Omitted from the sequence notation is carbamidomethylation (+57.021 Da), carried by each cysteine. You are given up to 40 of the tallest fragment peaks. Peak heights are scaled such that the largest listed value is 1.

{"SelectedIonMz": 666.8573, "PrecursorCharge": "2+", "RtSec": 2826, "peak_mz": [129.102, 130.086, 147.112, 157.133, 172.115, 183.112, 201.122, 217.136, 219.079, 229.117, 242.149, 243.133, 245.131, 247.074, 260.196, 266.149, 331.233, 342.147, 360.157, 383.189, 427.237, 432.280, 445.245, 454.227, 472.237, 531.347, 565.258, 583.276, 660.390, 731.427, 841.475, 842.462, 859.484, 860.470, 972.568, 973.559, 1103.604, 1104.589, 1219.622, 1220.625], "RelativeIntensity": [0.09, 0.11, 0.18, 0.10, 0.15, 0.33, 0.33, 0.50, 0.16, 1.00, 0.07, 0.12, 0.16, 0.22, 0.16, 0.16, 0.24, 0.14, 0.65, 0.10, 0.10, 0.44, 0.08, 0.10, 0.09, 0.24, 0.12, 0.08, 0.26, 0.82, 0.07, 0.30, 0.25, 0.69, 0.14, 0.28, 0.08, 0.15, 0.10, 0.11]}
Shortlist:
1. IDMLQ[Deamidated]AEVTALK [0.70]
2. IDMLQAEVTALK selected as M+1 [0.25]
From protein: Guanine nucleotide exchange factor for Rab-3A (RAB3IL1, Q8TBN0) | Residues: 147-158 | Taxon: Homo sapiens | Observed mass: 1331.700 Da
Labelled peaks for the leading candidate: 147.112 -> y1; 260.196 -> y2; 331.233 -> y3; 432.280 -> y4; 531.347 -> y5; 660.390 -> y6; 731.427 -> y7; 860.470 -> y8; 973.559 -> y9; 1104.589 -> y10; 1219.622 -> y11; 229.117 -> b2; 360.157 -> b3; 129.102 -> y1-H2O; 130.086 -> y1-NH3; 842.462 -> y8-H2O; 342.147 -> b3-H2O; 201.122 -> a2; 217.136 -> internal ML-CO; 219.079 -> internal DM-CO; 243.133 -> internal LQ[Deamidated]; 245.131 -> internal ML; 247.074 -> internal DM; 1220.625 -> y11 M+1

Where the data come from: Material from Homo sapiens was analysed. Protein digestion was performed with trypsin. Fragmentation type: HCD.